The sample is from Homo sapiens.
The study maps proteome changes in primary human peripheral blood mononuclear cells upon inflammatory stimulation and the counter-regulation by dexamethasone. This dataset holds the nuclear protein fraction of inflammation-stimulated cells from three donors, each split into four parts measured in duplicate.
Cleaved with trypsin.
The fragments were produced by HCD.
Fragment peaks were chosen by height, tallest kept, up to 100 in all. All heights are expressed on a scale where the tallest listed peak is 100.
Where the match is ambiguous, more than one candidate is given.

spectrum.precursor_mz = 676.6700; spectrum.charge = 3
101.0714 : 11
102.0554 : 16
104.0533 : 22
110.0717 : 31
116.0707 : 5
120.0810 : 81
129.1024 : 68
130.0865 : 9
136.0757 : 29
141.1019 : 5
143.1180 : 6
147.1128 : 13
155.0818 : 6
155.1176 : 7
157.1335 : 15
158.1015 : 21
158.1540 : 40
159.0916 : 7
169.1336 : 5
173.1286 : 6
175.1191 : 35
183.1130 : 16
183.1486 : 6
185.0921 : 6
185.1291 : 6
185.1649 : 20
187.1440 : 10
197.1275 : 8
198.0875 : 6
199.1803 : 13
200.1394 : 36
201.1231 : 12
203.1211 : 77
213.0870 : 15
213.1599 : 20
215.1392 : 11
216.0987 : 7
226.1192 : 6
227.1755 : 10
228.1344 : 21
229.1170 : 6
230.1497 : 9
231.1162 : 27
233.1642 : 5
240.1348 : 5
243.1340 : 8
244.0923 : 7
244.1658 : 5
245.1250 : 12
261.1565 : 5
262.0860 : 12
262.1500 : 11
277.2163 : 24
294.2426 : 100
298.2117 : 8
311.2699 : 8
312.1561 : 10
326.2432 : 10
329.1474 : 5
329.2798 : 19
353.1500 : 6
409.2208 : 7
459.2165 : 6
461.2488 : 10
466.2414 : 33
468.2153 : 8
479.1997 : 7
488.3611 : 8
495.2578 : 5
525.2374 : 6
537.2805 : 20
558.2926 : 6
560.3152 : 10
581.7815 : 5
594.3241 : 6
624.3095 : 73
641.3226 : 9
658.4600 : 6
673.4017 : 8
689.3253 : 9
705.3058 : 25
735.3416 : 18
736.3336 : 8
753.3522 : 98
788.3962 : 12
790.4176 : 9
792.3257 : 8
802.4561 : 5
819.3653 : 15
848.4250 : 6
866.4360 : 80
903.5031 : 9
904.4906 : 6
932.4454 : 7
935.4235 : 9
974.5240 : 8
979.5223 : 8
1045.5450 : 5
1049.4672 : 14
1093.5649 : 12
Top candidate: MVTKNDVM(ox)NLLESAGFSR
Confidence in the match: secure
Alternatives: none close
Formula: C85H142N24O29S2
Mass error: +3.2 ppm
Intensity explained: 53%
Backbone bonds with an ion: 13 of 17
Protein's organism: Homo sapiens
Precursor neutral mass: 2026.988 Da
Residues the ladder does not order: M1-V2, T3-D6
Fragment annotation:
102.0554 imm E
104.0533 imm M
120.0810 imm F
173.1286 int VT-CO
175.1191 y1+
183.1130 int VT-H2O
198.0875 int SAG-H2O
199.1803 int LL-CO
200.1394 int NL-CO
201.1231 int VT
203.1211 a2+
215.1392 int LE-CO
216.0987 int SAG
227.1755 int LL
228.1344 int NL
230.1497 int TK
231.1162 b2+
243.1340 int LE
245.1250 y2-NH3+
262.0860 int M(ox)N
262.1500 y2+
329.1474 int NDV
409.2208 y3+
459.2165 b8-H2O++
466.2414 y4+
468.2153 b8++
525.2374 b9++
537.2805 y5+
581.7815 b10++
624.3095 y6+
689.3253 b6+
735.3416 y7-H2O+
736.3336 y7-NH3+
753.3522 y7+
788.3962 b7+
848.4250 y8-H2O+
866.4360 y8+
935.4235 b8+
979.5223 y9+
1049.4672 b9+
1093.5649 y10+